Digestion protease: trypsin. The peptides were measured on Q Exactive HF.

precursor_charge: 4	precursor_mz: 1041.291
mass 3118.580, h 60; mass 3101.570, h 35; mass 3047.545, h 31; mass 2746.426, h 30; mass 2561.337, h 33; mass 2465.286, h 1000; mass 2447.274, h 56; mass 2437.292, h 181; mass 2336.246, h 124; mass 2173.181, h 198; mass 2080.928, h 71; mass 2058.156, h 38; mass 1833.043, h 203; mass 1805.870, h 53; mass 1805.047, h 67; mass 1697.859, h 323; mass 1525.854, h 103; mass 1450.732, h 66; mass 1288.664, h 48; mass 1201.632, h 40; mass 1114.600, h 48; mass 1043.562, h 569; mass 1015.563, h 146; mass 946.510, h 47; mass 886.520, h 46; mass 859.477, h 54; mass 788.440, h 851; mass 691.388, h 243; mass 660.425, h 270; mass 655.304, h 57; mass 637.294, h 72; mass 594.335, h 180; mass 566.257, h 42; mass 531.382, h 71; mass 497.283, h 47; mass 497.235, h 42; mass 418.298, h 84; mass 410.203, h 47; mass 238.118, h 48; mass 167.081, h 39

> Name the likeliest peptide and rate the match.
(+304.21)-LLEPEEPGLSRPPLPQDYEPPSQSSAPSAPPPPPQR, 99%

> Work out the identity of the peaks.
497.283 y4, 594.335 y5, 691.388 y6, 788.440 y7, 859.477 y8, 946.510 y9, 1043.562 y10, 1114.600 y11, 1201.632 y12, 1288.664 y13, 1697.859 y17, 418.298 b1, 531.382 b2, 660.425 b3, 886.520 b5, 1015.563 b6, 1525.854 b11, 1833.043 b14, 2058.156 b16, 2173.181 b17, 2336.246 b18, 2465.286 b19, 2746.426 b22, 2447.274 b19-H2O, 3101.570 b26-H2O, 1805.047 a14, 2437.292 a19, 410.203 internal PPSQ, 497.235 internal PPSQS

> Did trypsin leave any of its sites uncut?
No, none.